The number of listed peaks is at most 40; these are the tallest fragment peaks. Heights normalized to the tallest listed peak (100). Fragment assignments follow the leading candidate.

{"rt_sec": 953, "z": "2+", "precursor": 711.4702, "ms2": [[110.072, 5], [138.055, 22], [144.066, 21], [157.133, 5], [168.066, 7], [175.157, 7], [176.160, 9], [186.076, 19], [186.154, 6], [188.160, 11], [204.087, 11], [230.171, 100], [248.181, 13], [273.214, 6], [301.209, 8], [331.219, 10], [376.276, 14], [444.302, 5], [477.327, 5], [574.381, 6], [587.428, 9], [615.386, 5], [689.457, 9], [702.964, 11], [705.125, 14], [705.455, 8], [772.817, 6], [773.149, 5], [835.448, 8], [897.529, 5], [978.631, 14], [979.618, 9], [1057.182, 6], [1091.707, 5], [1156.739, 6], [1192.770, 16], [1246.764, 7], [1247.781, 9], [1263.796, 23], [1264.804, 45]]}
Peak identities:
376.276  y1
477.327  y2
978.631  y5
1091.707  y6
331.219  b1
444.302  b2
702.964  prec-NH3^2+
230.171  intact tag
Top hit: [TMT6plex]-TISGK[TMT6plex]TK[TMT6plex]
Posterior probability: 0.90
Molecular formula: C55[13C]12H119N12[15N]3O17; Backbone bonds with an ion: 4 of 6; From protein: Acyl-coenzyme A synthetase ACSM3, mitochondrial (ACSM3, Q53FZ2); Position in protein: 568-574; Observed mass: 1420.926 Da; Residues the ladder does not order: S3-K5

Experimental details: Organism of origin: Homo sapiens. Recorded for this sample: run type: fraction series; material: synovial tissue; mixed groups: rheumatoid arthritis pools and osteoarthritis pools; extract: high pH reversed-phase peptide fraction. Digestion was done with trypsin. Mass spectrometer: Q Exactive. Fragmentation method: HCD.